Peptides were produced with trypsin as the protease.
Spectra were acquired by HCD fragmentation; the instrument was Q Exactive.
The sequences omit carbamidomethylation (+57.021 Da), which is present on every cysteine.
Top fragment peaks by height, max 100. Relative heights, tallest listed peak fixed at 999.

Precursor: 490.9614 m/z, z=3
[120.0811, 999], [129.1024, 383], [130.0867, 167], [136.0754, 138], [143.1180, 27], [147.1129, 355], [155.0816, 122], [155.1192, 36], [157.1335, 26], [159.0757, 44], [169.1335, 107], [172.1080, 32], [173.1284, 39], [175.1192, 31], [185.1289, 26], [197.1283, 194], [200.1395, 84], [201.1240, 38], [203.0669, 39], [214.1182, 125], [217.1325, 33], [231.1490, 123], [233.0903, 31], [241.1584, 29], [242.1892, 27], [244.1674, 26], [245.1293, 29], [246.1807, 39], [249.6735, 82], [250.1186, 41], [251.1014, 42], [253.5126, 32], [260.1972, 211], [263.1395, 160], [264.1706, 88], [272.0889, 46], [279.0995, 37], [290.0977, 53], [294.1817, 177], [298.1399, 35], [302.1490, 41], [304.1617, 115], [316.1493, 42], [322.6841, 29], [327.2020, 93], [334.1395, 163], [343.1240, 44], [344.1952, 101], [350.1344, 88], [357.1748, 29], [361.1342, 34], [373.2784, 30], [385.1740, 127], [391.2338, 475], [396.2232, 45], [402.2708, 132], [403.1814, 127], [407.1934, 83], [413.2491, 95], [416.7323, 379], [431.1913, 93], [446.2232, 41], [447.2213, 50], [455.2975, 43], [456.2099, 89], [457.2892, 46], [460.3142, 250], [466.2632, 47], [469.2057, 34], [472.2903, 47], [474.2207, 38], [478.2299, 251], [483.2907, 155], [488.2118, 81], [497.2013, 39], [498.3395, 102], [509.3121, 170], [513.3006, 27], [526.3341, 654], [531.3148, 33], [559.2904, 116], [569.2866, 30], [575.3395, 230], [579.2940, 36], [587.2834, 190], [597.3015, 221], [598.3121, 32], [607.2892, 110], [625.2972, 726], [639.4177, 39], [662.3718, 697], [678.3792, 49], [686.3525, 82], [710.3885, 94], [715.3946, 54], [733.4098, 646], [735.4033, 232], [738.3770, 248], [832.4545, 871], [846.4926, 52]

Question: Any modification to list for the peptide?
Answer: No.

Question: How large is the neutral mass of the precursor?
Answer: It comes to 1469.862 Da, via (m/z − 1.00728) × 3.

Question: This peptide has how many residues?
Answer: The peptide is 14 residues long.

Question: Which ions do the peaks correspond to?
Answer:
y1	147.1129
y2	246.1807
y3^2	173.1284
y4	402.2708
y5	531.3148
y6	678.3792
y7	735.4033
y8	832.4545
y8^2	416.7323
b2	200.1395
b4	413.2491
b5	526.3341
b6	639.4177
y1-18	129.1024
y1-17	130.0867
y5-18	513.3006
b4-17	396.2232
b5-17	509.3121
a5	498.3395
internal PGF	302.1490
internal VNI	327.2020
internal GFE	334.1395
internal PGFE	431.1913
internal KVNI	455.2975
internal PGFEG	488.2118
internal PGFEGV	587.2834
imm. F	120.0811

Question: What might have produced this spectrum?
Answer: AKVNIIPGFEGVVK
Confidence: confident

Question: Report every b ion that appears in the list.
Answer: b2, b4, b5 and b6.